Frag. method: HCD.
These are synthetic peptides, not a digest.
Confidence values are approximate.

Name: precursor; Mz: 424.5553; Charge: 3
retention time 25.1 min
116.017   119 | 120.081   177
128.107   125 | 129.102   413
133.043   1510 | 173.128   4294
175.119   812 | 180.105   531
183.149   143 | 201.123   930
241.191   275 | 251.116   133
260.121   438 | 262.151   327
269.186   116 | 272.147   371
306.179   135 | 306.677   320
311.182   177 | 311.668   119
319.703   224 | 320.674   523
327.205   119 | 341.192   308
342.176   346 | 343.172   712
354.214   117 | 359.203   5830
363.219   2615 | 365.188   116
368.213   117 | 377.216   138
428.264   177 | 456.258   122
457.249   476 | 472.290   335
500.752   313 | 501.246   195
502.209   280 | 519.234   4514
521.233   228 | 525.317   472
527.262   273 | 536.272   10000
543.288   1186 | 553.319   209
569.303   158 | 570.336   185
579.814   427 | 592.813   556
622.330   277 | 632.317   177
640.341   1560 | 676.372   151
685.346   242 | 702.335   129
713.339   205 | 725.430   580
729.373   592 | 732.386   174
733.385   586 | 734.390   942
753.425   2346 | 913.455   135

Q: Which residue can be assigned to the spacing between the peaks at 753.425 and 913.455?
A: The two peaks differ by 160.030; this matches cysteine (C) with carbamidomethylation, residue mass 160.031.

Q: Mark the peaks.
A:
* 175.12 = y1 +R
* 262.15 = y2 +S
* 359.20 = y3 +P
* 180.11 = y3++
* 519.23 = y4 +C[+57.0215]
* 260.12 = y4++
* 632.32 = y5 +L
* 729.37 = y6 +P
* 365.19 = y6++
* 500.75 = y8++ +RD
* 536.27 = y9++ +A
* 592.81 = y10++ +L
* 201.12 = b2 +SL
* 428.26 = b4 +AR
* 543.29 = b5 +D
* 272.15 = b5++
* 640.34 = b6 +P
* 320.67 = b6++
* 753.43 = b7 +L
* 377.22 = b7++
* 913.46 = b8 +C[+57.0215]
* 341.19 = y3-H2O
* 342.18 = y3-NH3
* 502.21 = y4-NH3
* 251.12 = y4-H2O++
* 527.26 = y9-H2O++
* 622.33 = b6-H2O
* 311.67 = b6-H2O++
* 368.21 = b7-H2O++
* 173.13 = a2
* 725.43 = a7
* 343.17 = int. ARD
* 456.26 = int. LARD
* 133.04 = Imm-C(cam)

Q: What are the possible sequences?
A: SLARDPLC[+57.0215]PSR
P(correct): 0.99

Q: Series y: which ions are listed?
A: y1, y2, y3, y4, y5, y6, y8, y9 and y10.

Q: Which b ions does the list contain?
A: b2, b4, b5, b6, b7 and b8.